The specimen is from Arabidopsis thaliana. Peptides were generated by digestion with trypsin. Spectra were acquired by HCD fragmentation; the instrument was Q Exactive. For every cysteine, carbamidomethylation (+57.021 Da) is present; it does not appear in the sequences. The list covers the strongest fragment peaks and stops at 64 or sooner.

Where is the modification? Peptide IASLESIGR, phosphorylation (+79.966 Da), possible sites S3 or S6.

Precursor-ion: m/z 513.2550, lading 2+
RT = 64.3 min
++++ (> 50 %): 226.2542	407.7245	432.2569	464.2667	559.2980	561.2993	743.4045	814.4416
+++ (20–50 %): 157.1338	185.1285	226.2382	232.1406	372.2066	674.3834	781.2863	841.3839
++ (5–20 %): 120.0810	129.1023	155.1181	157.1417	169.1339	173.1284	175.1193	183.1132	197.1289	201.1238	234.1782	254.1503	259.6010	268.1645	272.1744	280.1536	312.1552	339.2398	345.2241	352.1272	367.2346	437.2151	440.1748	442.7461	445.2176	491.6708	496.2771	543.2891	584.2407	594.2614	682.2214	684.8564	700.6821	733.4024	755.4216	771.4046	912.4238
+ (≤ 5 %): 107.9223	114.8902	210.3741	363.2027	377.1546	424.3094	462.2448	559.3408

With the modification at S3, the peptide reads IAS(+79.97)LESIGR. When tested against y(4)+ at 432.2569, y(5)+ at 561.2993 and y(6)+ at 674.3834, the placement at S3 holds and the placement at S6 does not.

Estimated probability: 99%
Assignments:
* 157.1338 = a(2)+
* 173.1284 = int. SI-CO
* 175.1193 = y(1)+
* 183.1132 = int. SI-H2O
* 185.1285 = b(2)+
* 201.1238 = int. SI
* 232.1406 = y(2)+
* 254.1503 = b(3)-H3PO4+
* 345.2241 = y(3)+
* 352.1272 = b(3)+
* 367.2346 = b(4)-H3PO4+
* 372.2066 = y(7)-H3PO4++
* 407.7245 = y(8)-H3PO4++
* 432.2569 = y(4)+
* 464.2667 = p-H3PO4++
* 496.2771 = b(5)-H3PO4+
* 543.2891 = y(5)-H2O+
* 561.2993 = y(5)+
* 674.3834 = y(6)+
* 743.4045 = y(7)-H3PO4+
* 814.4416 = y(8)-H3PO4+
* 841.3839 = y(7)+
* 912.4238 = y(8)+